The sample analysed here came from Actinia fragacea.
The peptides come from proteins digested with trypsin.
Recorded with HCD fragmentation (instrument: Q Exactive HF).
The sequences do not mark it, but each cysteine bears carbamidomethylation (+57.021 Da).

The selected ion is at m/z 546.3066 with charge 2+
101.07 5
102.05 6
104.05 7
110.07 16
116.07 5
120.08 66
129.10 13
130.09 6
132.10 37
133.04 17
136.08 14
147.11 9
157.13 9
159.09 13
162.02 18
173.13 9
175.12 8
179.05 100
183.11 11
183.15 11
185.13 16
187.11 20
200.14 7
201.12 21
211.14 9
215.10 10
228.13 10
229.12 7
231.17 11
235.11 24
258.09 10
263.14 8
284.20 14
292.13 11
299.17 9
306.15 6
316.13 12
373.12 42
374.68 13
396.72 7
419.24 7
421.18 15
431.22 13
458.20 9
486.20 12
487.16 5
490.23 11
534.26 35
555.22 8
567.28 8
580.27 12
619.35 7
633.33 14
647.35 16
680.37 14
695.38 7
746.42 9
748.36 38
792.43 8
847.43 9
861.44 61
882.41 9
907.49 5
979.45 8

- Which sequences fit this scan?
  IPAHDIVDVL (confidence 99%)

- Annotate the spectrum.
  861.44 = b8; 132.10 = y1; 534.26 = b5; 647.35 = b6; 110.07 = imm. H; 421.18 = PAHD internal; 633.33 = PAHDIV internal; 431.22 = b8 2+; 231.17 = y2; 183.15 = a2; 746.42 = b7; 211.14 = b2; 419.24 = b4; 619.35 = a6; 306.15 = PAH internal

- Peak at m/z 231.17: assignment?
  For m/z 231.17, the assignment is y2: the last 2 residues (VL), charge 1+.